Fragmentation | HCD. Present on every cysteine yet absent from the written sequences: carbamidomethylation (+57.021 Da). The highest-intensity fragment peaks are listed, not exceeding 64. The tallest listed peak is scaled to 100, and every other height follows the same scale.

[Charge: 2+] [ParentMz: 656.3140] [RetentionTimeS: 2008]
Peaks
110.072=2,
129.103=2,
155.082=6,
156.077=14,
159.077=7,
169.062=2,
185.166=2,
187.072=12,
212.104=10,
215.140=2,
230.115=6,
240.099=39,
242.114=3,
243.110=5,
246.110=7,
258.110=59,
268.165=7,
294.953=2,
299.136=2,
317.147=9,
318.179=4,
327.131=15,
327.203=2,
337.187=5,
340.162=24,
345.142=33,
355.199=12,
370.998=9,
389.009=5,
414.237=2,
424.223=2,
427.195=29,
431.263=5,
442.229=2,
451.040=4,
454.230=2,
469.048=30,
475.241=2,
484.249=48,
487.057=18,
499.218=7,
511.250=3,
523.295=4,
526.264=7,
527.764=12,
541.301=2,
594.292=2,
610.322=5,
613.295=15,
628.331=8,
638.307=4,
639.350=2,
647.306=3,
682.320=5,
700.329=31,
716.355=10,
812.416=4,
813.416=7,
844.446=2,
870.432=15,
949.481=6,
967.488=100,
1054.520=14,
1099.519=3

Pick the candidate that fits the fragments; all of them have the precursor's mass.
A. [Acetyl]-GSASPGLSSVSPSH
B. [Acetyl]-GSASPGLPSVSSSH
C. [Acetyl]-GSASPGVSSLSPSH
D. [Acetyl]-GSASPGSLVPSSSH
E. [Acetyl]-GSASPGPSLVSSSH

Result: A, [Acetyl]-GSASPGLSSVSPSH. b and y ions with a match: 17 for A, 13 for B, 14 for C, 13 for D and 13 for E.

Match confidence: 0.99
Marked peaks:
967.488 y10
258.110 b3
484.249 y10^2+
240.099 b3-H2O
345.142 b4
700.329 y7
427.195 y4
340.162 y3
613.295 y6
870.432 y9
327.131 b4-H2O
156.077 y1
1054.520 y11
527.764 y11^2+
355.199 SPGL internal
187.072 b2
317.147 a4
268.165 PGL internal
526.264 y5
813.416 y8
499.218 b6
159.077 a2
246.110 SAS internal
155.082 PG internal
949.481 y10-H2O
230.115 a3
243.110 y2
682.320 y7-H2O
647.306 p-H2O^2+
242.114 SPG internal
169.062 b2-H2O
541.301 PGLSSV internal
442.229 PGLSS internal
475.241 y10-H2O^2+
594.292 b7-H2O
110.072 H immonium